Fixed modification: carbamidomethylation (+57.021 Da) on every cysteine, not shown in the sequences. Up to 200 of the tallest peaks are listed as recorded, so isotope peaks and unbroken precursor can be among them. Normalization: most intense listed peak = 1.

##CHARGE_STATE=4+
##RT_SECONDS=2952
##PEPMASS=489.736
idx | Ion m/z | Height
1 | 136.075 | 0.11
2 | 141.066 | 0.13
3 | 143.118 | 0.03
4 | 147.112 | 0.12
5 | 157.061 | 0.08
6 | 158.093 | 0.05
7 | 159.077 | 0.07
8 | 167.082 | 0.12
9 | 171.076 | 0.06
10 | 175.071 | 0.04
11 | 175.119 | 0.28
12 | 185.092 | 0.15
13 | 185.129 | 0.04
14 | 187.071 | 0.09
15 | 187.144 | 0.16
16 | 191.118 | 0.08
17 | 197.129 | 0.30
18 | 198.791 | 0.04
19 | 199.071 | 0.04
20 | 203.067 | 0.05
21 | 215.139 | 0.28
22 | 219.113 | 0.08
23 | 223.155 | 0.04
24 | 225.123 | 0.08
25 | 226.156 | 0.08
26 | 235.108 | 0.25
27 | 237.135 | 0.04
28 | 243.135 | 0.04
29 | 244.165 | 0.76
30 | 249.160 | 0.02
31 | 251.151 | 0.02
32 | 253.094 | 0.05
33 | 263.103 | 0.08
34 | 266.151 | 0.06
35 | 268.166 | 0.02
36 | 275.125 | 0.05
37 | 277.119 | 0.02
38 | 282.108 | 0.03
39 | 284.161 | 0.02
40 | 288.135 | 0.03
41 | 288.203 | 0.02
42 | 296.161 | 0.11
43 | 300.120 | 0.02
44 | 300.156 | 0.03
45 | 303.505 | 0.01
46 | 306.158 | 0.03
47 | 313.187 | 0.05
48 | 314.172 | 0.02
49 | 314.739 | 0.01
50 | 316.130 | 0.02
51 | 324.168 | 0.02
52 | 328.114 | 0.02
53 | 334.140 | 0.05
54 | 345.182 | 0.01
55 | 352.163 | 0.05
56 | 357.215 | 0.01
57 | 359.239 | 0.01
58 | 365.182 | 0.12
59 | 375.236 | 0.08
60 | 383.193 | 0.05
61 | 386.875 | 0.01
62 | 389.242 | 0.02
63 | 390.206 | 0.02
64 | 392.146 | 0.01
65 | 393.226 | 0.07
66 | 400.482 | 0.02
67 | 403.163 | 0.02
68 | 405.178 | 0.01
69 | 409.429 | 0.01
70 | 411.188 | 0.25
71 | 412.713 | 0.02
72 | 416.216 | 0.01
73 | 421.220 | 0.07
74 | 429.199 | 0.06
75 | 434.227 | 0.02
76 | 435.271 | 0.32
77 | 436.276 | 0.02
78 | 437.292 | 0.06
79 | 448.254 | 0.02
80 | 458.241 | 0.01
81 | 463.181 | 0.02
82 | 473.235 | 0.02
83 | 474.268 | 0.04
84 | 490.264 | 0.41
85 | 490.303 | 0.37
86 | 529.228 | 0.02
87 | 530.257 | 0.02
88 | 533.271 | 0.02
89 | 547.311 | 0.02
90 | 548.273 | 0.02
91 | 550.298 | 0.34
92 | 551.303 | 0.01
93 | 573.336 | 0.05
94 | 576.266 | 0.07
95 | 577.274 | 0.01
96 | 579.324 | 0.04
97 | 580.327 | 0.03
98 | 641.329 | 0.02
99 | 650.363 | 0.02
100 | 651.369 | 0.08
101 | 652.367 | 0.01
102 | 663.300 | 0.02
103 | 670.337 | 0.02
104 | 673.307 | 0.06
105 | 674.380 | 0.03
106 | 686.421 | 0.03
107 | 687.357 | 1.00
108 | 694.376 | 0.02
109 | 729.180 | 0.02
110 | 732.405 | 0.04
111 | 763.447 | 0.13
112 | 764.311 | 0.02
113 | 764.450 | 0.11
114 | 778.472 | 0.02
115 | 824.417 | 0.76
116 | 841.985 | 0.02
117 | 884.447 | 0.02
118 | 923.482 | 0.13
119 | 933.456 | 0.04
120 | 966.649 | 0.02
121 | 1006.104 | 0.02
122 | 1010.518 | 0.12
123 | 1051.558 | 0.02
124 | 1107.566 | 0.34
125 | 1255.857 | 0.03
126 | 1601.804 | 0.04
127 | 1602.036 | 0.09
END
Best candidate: ELADFASDPSVHHDFLR (0.99)
Modifications: none
Calculated mass: 1954.9173 Da
Backbone bonds with an ion: 13 of 16
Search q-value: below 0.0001
From protein: Fragile X related 2, frx2 (A0A3Q0KCP9)
Protein positions: 184-200
Stretches of unproven order: E1-L2, A6-D8
Explained peaks:
- 141.066: int. AS-H2O
- 158.093: y1-NH3
- 159.077: int. AS
- 167.082: int. PS-H2O
- 175.071: int. SD-CO
- 175.119: y1
- 185.092: int. PS
- 185.129: int. LA
- 187.071: int. AD
- 191.118: int. FA-CO
- 203.067: int. SD
- 215.139: a2
- 219.113: int. FA
- 225.123: b2-H2O
- 235.108: int. DF-CO
- 237.135: int. VH
- 243.135: b2
- 253.094: int. HD
- 263.103: int. DF
- 266.151: int. PSV-H2O
- 275.125: int. HH
- 282.108: int. SDP-H2O
- 284.161: int. PSV
- 288.203: y2
- 296.161: b3-H2O
- 300.120: int. SDP
- 300.156: int. LAD
- 306.158: int. SVH-H2O
- 314.172: b3
- 324.168: int. SVH
- 334.140: int. ADF
- 405.178: int. ADFA
- 411.188: b4-H2O
- 412.713: y6++
- 421.220: int. PSVH
- 429.199: b4
- 435.271: y3
- 436.276: y3 M+1
- 533.271: y4-NH3
- 548.273: a5
- 550.298: y4
- 551.303: y4 M+1
- 576.266: b5
- 577.274: b5 M+1
- 670.337: y5-NH3
- 673.307: int. PSVHHD
- 687.357: y5
- 824.417: y6
- 923.482: y7
- 1010.518: y8
- 1107.566: y9
Further peaks fit a co-eluting peptide: EYLVDLAR, charge 2, m/z 489.77; its peaks: y3 359.239, y4 474.268, y5 573.336, y6 686.421

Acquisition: The specimen is from Schistosoma mansoni. Recorded for this sample: material: esophageal fragment; time: adult, 45 days after mouse infection. Digestion of the proteins employed trypsin.